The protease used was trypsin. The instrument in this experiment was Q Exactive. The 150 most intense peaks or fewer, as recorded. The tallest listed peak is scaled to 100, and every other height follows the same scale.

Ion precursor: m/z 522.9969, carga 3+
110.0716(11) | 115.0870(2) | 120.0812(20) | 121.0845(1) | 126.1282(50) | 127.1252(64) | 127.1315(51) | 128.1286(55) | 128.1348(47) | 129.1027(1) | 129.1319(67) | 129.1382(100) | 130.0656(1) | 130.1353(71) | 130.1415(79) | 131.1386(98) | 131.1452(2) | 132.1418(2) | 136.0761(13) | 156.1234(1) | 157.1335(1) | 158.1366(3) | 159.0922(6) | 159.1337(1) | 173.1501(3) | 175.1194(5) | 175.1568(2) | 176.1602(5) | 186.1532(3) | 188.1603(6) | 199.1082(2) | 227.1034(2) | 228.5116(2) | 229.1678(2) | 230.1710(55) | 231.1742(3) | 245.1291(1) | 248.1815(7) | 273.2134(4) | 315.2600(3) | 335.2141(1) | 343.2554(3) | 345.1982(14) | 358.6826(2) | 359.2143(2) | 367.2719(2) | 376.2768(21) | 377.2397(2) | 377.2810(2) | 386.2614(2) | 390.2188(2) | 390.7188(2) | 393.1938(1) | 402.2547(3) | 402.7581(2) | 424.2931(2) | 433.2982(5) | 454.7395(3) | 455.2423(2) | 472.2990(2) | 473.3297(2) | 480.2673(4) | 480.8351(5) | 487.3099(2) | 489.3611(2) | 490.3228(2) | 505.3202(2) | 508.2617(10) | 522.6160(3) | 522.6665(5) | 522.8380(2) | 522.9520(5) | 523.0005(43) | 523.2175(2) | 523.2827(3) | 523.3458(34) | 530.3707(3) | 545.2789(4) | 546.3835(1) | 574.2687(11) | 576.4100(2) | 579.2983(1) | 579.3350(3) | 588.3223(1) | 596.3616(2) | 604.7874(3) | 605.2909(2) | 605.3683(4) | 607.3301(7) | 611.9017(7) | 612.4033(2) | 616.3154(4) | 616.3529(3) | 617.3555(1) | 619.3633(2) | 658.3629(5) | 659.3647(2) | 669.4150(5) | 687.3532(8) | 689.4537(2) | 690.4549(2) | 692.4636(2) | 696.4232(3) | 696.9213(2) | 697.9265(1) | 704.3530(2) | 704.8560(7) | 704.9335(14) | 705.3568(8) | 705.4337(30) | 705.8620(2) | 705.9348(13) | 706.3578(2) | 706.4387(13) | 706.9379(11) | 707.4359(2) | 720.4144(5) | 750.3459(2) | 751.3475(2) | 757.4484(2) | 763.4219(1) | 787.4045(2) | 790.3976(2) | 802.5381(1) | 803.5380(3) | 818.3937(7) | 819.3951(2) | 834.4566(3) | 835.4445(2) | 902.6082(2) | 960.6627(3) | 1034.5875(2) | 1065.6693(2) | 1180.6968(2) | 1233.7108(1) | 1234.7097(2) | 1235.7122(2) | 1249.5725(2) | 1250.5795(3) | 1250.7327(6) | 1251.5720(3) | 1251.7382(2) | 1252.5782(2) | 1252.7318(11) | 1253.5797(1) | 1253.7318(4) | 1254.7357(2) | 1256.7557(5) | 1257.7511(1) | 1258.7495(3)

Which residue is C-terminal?
K (lysine).

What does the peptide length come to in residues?
Number of residues: 7.

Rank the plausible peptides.
(tmt)-DYVLNK(tmt)K(tmt)
How sure: 99%

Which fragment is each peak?
  126.1282 reporter ion
  127.1252 reporter ion
  127.1315 reporter ion
  128.1286 reporter ion
  128.1348 reporter ion
  129.1319 reporter ion
  129.1382 reporter ion
  130.1353 reporter ion
  130.1415 reporter ion
  131.1386 reporter ion
  131.1452 reporter ion
  132.1418 reporter ion 13C
  136.0761 immonium Y
  230.1710 whole tag
  231.1742 whole tag 13C
  345.1982 b1
  367.2719 y2++
  376.2768 y1
  377.2810 y1 13C
  424.2931 y3++
  480.2673 a2
  480.8351 y4++
  508.2617 b2
  523.0005 parent+++
  530.3707 y5++
  579.3350 a3
  596.3616 b6++
  607.3301 b3
  611.9017 y6++
  612.4033 y6++ 13C
  720.4144 b4
  834.4566 b5
  960.6627 y4